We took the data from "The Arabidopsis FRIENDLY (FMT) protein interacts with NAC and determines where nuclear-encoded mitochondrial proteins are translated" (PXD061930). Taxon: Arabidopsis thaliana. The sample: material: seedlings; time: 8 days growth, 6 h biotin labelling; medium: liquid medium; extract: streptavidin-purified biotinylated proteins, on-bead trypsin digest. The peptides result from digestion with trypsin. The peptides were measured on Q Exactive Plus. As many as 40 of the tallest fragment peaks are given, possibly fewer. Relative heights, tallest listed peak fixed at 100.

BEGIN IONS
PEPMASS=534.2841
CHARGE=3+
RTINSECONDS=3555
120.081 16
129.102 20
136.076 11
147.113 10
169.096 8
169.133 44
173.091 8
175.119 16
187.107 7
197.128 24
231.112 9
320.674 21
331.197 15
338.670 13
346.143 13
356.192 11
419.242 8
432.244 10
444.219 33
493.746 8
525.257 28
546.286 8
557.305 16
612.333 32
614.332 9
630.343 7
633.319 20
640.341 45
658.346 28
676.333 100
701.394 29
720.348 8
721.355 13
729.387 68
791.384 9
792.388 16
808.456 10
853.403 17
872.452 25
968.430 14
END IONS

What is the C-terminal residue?
It is lysine (K).

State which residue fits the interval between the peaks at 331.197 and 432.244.
The interval measures 101.047 and matches threonine (T), residue mass 101.048.

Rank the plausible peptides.
RGTEITAPVPM(ox)TPSK, 0.99

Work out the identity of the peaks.
129.102 [y1-H2O], 147.113 [y1], 169.096 [AP internal], 169.133 [PV-CO internal], 173.091 [TA internal], 197.128 [PV internal], 320.674 [b6-H2O(2+)], 331.197 [y3], 338.670 [y6(2+)], 346.143 [PM(ox)T internal], 356.192 [b7-H2O(2+)], 432.244 [y4], 444.219 [b4], 557.305 [b5], 612.333 [y6-CH4SO], 640.341 [b6-H2O], 658.346 [b6], 676.333 [y6], 701.394 [a7], 729.387 [b7], 808.456 [y8-CH4SO], 872.452 [y8]
Further peaks fit a co-eluting peptide: QFASSLEER/2 at m/z 533.76, with 175.119 [y1], 546.286 [y4], 633.319 [y5], 720.348 [y6], 791.384 [y7]